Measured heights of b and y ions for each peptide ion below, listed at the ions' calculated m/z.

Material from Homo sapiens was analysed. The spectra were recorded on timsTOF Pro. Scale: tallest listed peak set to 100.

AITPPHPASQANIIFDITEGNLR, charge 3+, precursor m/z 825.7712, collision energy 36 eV
286.18 44 b(3)
401.72 19 y(7)^2
459.24 24 y(8)^2
459.27 58 y(4)
500.76 22 b(10)^2
532.77 23 y(9)^2
536.28 22 b(11)^2
588.31 39 y(5)
589.31 22 y(10)^2
593.30 32 b(12)^2
617.34 15 b(6)
649.85 39 b(13)^2
689.36 50 y(6)
706.39 39 b(14)^2
738.40 23 y(13)^2
779.92 20 b(15)^2
802.43 38 y(14)^2
802.44 60 y(7)
837.44 41 b(16)^2
872.46 8 b(9)
893.98 23 b(17)^2
917.47 77 y(8)
944.50 18 b(18)^2
1000.52 14 b(10)
1064.54 100 y(9)
1071.56 17 b(11)
1095.57 23 y(20)^2
1146.09 16 y(21)^2
1177.62 35 y(10)
1185.60 34 b(12)
1290.71 5 y(11)
1298.69 17 b(13)
1404.75 5 y(12)
1411.77 8 b(14)

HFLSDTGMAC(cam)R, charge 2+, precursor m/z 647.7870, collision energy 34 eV
285.13 47 b(2)
485.25 36 b(4)
594.25 55 y(5)
695.30 34 y(6)
701.33 49 b(6)
810.32 100 y(7)
897.36 30 y(8)
1010.44 53 y(9)
1157.51 45 y(10)

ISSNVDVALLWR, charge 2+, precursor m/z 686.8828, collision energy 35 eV
361.20 46 y(2)
402.20 23 b(4)
474.28 35 y(3)
501.27 40 b(5)
587.37 93 y(4)
616.29 19 b(6)
658.40 100 y(5)
715.36 20 b(7)
757.47 38 y(6)
786.40 37 b(8)
872.50 98 y(7)
899.48 27 b(9)
971.57 20 y(8)
1085.61 22 y(9)
1172.64 39 y(10)
1198.65 23 b(11)
1259.67 32 y(11)

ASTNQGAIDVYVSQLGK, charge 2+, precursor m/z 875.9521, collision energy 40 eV
317.22 84 y(3)
374.17 68 b(4)
502.23 33 b(5)
532.31 44 y(5)
559.25 56 b(6)
630.28 50 b(7)
631.38 50 y(6)
743.37 51 b(8)
794.44 41 y(7)
858.40 100 b(9)
1008.54 59 y(9)
1121.62 62 y(10)
1219.60 39 b(12)
1249.68 29 y(12)
1377.74 63 y(13)
1547.77 31 b(15)

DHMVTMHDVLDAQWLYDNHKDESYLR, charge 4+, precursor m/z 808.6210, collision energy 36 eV
384.13 62 b(3)
483.20 36 b(4)
484.19 49 b(8)^2
524.26 55 y(8)^2
533.73 100 b(9)^2
581.29 89 y(9)^2
584.25 48 b(5)
590.27 37 b(10)^2
638.80 36 y(10)^2
647.78 56 b(11)^2
683.30 50 b(12)^2
715.29 28 b(6)
720.33 78 y(11)^2
747.33 53 b(13)^2
776.87 62 y(12)^2
782.37 40 y(6)
840.37 55 b(14)^2
852.35 36 b(7)
869.91 59 y(13)^2
896.91 57 b(15)^2
910.46 39 y(7)
933.94 53 y(14)^2
969.46 50 y(15)^2
1026.97 47 y(16)^2
1047.52 51 y(8)
1066.44 31 b(9)
1083.52 44 y(17)^2
1133.05 38 y(18)^2

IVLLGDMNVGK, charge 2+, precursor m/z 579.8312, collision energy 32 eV
303.20 37 y(3)
326.24 35 b(3)
417.25 38 y(4)
548.29 40 y(5)
663.31 23 y(6)
720.33 100 y(7)
833.42 32 y(8)
946.50 46 y(9)
1045.57 26 y(10)

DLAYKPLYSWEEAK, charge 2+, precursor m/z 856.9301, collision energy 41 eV
218.15 55 y(2)
300.16 87 b(3)
463.22 10 b(4)
476.24 35 y(4)
662.31 59 y(5)
749.35 100 y(6)
801.45 79 b(7)
912.41 99 y(7)
1025.49 38 y(8)
1051.55 60 b(9)
1122.55 84 y(9)
1237.63 48 b(10)
1250.64 75 y(10)
1413.70 51 y(11)

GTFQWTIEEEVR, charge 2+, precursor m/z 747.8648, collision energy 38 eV
274.19 44 y(2)
434.20 32 b(4)
532.27 24 y(4)
620.28 36 b(5)
661.32 83 y(5)
721.33 42 b(6)
774.40 100 y(6)
875.45 93 y(7)
1061.53 70 y(8)
1189.58 46 y(9)
1336.65 7 y(10)

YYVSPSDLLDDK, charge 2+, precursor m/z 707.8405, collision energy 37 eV
327.13 50 b(2)
377.17 74 y(3)
426.20 54 b(3)
603.33 53 y(5)
718.36 47 y(6)
805.39 40 y(7)
902.45 100 y(8)
989.48 38 y(9)
1088.55 77 y(10)

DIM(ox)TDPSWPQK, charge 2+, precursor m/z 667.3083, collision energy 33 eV
372.22 100 y(3)
376.15 93 b(3)
742.39 65 y(6)
857.42 65 y(7)
1105.50 94 y(9)